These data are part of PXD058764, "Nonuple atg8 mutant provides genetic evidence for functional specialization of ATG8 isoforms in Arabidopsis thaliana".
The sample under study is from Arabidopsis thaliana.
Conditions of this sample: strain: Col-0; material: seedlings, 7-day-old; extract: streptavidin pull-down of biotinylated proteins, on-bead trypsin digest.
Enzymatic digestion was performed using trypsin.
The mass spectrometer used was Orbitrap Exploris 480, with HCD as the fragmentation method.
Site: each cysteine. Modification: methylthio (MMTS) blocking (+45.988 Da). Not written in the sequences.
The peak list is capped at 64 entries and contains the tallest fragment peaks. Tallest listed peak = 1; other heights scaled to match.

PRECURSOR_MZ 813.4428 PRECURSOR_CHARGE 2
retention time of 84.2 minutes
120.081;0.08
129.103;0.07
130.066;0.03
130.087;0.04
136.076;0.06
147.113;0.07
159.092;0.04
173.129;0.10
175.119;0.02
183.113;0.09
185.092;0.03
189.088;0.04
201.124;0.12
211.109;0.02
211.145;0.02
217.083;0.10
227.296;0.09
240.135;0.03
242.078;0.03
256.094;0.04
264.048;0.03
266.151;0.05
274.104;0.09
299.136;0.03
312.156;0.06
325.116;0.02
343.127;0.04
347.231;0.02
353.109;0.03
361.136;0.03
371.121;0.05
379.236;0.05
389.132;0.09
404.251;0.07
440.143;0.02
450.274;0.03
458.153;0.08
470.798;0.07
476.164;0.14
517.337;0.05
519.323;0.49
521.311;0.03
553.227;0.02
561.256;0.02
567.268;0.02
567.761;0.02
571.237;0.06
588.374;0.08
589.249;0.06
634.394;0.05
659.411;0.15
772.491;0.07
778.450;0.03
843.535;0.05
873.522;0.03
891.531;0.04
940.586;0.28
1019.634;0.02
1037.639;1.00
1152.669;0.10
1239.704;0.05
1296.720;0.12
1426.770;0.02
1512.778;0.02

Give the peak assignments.
147.113 (y1), 347.231 (y3), 404.251 (y4), 517.337 (y5), 588.374 (y6), 659.411 (y7), 772.491 (y8), 843.535 (y9), 940.586 (y10), 470.798 (y10++), 1037.639 (y11), 519.323 (y11++), 1152.669 (y12), 1239.704 (y13), 1296.720 (y14), 201.124 (b2), 589.249 (b6), 129.103 (y1-H2O), 130.087 (y1-NH3), 1019.634 (y11-H2O), 183.113 (b2-H2O), 312.156 (b3-H2O), 571.237 (b6-H2O), 173.129 (a2), 561.256 (a6), 189.088 (int. SE-CO), 217.083 (int. SE), 256.094 (int. SEG-H2O), 266.151 (int. PPA), 274.104 (int. SEG), 361.136 (int. SEGS), 379.236 (int. PPAI), 389.132 (int. EGSD), 450.274 (int. PPAIA), 521.311 (int. PPAIAA)

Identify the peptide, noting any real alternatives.
ISEGSDPPAIAALGSLK
How sure: confident, 99%

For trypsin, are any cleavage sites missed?
Zero.